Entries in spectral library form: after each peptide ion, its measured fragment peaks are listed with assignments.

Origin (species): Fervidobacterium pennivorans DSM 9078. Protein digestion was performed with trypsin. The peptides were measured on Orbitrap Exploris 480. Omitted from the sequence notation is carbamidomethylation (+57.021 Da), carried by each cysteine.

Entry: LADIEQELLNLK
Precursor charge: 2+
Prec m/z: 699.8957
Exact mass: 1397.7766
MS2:
120.081  14%
129.102  15% <y1-H2O>
130.087  7% <y1-NH3>
136.076  7%
147.113  18% <y1>
157.133  62% <a2>
159.092  6%
185.128  48% <b2>
201.123  38% <int(DI-CO)>
226.535  18%
226.568  23%
229.118  11% <int(DI)>
240.098  7% <int(EQ-H2O)>
243.135  8% <int(IE)>
258.109  9% <int(EQ)>
260.197  11% <y2>
300.155  100% <b3>
357.213  8% <y3-NH3>
369.139  6%
371.193  9% <int(IEQ)>
374.240  32% <y3>
385.244  18%
429.197  7% <int(ADIE)>
482.226  7%
487.322  25% <y4>
500.236  6% <int(IEQE)>
600.409  18% <y5>
613.321  6%
615.262  8%
728.345  7%
729.457  19% <y6>
730.451  6%
840.476  23% <y7-NH3>
857.508  28% <y7>
968.535  13% <y8-H2O>
986.549  61% <y8>
1099.632  18% <y9>
1197.647  6%
1214.662  33% <y10>
1285.700  14% <y11>
Assignment confidence: very strong

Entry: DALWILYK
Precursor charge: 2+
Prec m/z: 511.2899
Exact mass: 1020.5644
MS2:
120.080  15%
129.102  31% <y1-H2O>
130.065  8%
130.086  13% <y1-NH3>
132.080  4%
136.075  26% <Y immonium>
141.066  12%
141.102  15%
142.050  4%
147.113  32% <y1>
157.133  9%
159.076  100% <a2>
159.092  33% <W immonium>
185.165  4%
187.071  55% <b2>
187.088  6%
199.182  4% <int(IL-CO)>
201.124  4%
213.160  6%
226.543  65%
226.575  14%
227.176  7% <int(IL)>
237.124  4%
249.160  7%
254.149  6%
272.177  38% <int(LW-CO)>
292.164  6% <y2-H2O>
300.171  63% <int(LW)>
310.176  55% <y2>
318.144  4%
336.153  4%
390.235  4%
413.254  34% <int(LWI)>
423.260  41% <y3>
486.233  8% <b4>
536.345  37% <y4>
576.317  4% <int(WILY)>
722.421  60% <y5>
835.502  19% <y6>
836.516  11%
Assignment confidence: very strong

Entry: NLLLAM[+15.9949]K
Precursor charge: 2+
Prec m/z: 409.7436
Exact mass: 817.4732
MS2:
120.081  60%
129.102  36% <y1-H2O>
130.086  8% <y1-NH3>
136.076  100%
147.113  15% <y1>
155.118  10%
158.092  18%
159.092  6%
166.061  15%
175.119  80%
183.113  14%
195.088  8%
199.180  7%
200.139  57% <a2>
207.113  10%
223.155  8%
226.553  10%
228.134  15% <b2>
234.123  9%
235.106  10%
245.124  19%
249.160  20%
251.150  14%
253.092  7%
277.154  7%
294.146  11% <y2>
301.187  8% <y3-CH4SO>
352.179  36%
365.185  16% <y3>
374.181  9%
391.207  20%
392.194  20%
414.270  12% <y4-CH4SO>
451.266  18%
478.269  15% <y4>
527.355  18% <y5-CH4SO>
566.293  34%
591.352  18% <y5>
703.352  6%
704.349  9%
Assignment confidence: very strong

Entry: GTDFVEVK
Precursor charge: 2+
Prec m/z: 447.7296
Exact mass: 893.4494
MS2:
120.081  17% <F immonium>
129.102  66% <y1-H2O>
130.086  16% <y1-NH3>
131.082  33% <a2>
136.076  68%
141.066  24% <b2-H2O>
143.118  20%
147.113  37% <y1>
159.076  23% <b2>
171.113  12%
175.119  20%
181.060  13%
226.553  49%
235.108  12%
246.181  27% <y2>
248.161  17%
249.159  50%
256.094  14% <b3-H2O>
262.085  17%
263.105  11%
275.209  9%
334.178  11%
335.189  14%
357.214  13% <y3-H2O>
362.171  12% <int(DFV)>
363.181  10%
456.260  11%
474.295  16% <y4>
476.262  10%
479.296  16%
569.337  10%
608.342  10%
618.320  100%
621.361  21% <y5>
709.385  15%
726.359  32%
736.385  27% <y6>
781.383  60%
797.391  17%
865.476  11%
Assignment confidence: strong

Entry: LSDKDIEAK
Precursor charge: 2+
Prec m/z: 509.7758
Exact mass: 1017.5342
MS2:
129.103  100% <y1-H2O>
130.087  26% <y1-NH3>
136.076  8%
147.113  61% <y1>
173.129  23% <a2>
178.054  14%
181.109  10%
200.140  8% <y2-H2O>
201.124  18% <b2>
209.105  17%
218.151  58% <y2>
226.538  12%
226.570  8%
230.114  14%
230.150  9%
235.145  14%
244.129  8% <int(DK)>
248.161  50%
263.140  13%
280.152  10%
329.183  9% <y3-H2O>
347.189  8%
352.203  10% <y6++>
409.718  14% <y7++>
444.237  8%
446.189  8% <int(SDKD)>
453.234  47% <y8++>
460.278  12% <y4>
491.249  12%
541.266  8% <b5-H2O>
559.275  19% <b5>
575.306  24% <y5>
688.312  12%
696.334  8%
703.401  19% <y6>
801.403  11% <b7>
809.418  17%
818.425  29% <y7>
880.454  13%
905.461  45% <y8>
Assignment confidence: very strong